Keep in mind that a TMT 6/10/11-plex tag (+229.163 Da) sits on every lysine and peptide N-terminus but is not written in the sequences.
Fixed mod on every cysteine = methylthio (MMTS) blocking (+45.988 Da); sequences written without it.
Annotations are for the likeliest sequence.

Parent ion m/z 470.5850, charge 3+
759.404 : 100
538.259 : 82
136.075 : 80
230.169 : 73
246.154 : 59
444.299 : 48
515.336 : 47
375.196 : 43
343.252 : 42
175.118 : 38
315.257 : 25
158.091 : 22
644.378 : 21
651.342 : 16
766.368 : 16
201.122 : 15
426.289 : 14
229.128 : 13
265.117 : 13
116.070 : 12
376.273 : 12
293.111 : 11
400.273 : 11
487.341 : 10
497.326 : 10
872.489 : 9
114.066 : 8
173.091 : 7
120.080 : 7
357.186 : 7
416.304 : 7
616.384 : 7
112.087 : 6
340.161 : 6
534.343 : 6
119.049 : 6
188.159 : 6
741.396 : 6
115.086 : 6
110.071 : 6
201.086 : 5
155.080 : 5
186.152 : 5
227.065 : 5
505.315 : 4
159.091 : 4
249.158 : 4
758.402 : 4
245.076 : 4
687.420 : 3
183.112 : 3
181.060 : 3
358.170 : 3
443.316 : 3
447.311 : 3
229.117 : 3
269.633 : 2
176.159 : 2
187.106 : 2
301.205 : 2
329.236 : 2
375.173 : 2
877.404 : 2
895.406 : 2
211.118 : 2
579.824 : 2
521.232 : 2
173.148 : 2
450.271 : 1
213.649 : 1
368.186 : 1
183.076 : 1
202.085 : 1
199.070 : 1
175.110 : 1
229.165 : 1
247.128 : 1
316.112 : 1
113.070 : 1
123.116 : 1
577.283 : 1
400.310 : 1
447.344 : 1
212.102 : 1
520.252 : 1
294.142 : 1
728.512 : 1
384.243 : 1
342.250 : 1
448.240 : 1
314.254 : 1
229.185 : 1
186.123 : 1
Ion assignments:
m/z 175.118: y1 +R
m/z 246.154: y2 +A
m/z 375.196: y3 +E
m/z 538.259: y4 +Y
m/z 269.633: y4 2+
m/z 651.342: y5 +L
m/z 766.368: y6 +D
m/z 895.406: y7 +E
m/z 343.252: b1 +L
m/z 444.299: b2 +T
m/z 515.336: b3 +A
m/z 644.378: b4 +E
m/z 759.404: b5 +D
m/z 872.489: b6 +L
m/z 158.091: y1-NH3
m/z 229.128: y2-NH3
m/z 357.186: y3-H2O
m/z 358.170: y3-NH3
m/z 520.252: y4-H2O
m/z 521.232: y4-NH3
m/z 375.173: y6-NH3 2+
m/z 877.404: y7-H2O
m/z 426.289: b2-H2O
m/z 497.326: b3-H2O
m/z 741.396: b5-H2O
m/z 315.257: a1
m/z 416.304: a2
m/z 487.341: a3
m/z 616.384: a4
m/z 155.080: int. TA-H2O
m/z 173.091: int. TA
m/z 183.076: int. AE-H2O
m/z 201.086: int. AE
m/z 201.122: int. DL-CO
m/z 227.065: int. ED-H2O
m/z 229.117: int. DL
m/z 245.076: int. ED
m/z 265.117: int. YE-CO
m/z 293.111: int. YE
m/z 316.112: int. AED
m/z 112.087: immonium R-NH3
m/z 136.075: immonium Y
m/z 230.169: intact tag
Best hit: LTAEDLYEAR
Conf.: confident
Modifications: only the fixed ones; Error: -4.9 ppm; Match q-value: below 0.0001; Neutral mass: 1408.733 Da

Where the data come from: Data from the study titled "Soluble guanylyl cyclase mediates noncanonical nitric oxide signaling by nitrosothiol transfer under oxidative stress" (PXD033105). The study's record names Mus musculus and Rattus norvegicus. For digestion, trypsin was used. Acquired on Q Exactive HF.